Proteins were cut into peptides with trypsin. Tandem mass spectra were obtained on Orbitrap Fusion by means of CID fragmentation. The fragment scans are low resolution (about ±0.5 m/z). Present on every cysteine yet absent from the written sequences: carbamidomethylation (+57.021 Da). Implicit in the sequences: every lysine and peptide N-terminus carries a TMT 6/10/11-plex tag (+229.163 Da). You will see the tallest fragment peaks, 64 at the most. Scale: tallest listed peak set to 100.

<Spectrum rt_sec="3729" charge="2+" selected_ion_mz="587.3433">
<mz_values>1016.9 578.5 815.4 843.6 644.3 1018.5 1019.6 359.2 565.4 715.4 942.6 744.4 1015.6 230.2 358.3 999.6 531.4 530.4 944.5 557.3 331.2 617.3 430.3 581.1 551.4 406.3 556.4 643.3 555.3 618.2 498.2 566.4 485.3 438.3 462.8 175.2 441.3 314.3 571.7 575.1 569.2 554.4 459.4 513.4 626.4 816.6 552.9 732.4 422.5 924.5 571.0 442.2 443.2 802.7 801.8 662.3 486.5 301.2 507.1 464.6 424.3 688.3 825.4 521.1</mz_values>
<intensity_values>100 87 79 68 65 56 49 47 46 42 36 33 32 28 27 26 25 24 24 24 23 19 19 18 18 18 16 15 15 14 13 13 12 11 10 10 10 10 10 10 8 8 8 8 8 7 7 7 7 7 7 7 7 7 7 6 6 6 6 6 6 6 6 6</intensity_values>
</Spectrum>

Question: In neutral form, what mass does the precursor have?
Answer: Neutral mass: 1172.672 Da; formula: (m/z − 1.00728) × 2.

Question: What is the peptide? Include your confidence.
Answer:
#1 EATLAQVGR - 0.99

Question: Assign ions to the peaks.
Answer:
175.2 → y_1
230.2 → y_4++
331.2 → y_3 or a_1
359.2 → b_1
430.3 → b_2
459.4 → y_4
530.4 → y_5
531.4 → b_3
578.5 → parent-H2O++
643.3 → y_6
644.3 → b_4
715.4 → b_5
744.4 → y_7
815.4 → y_8
816.6 → y_8 isotope
825.4 → b_6-H2O
843.6 → b_6
924.5 → b_7-H2O
942.6 → b_7
999.6 → b_8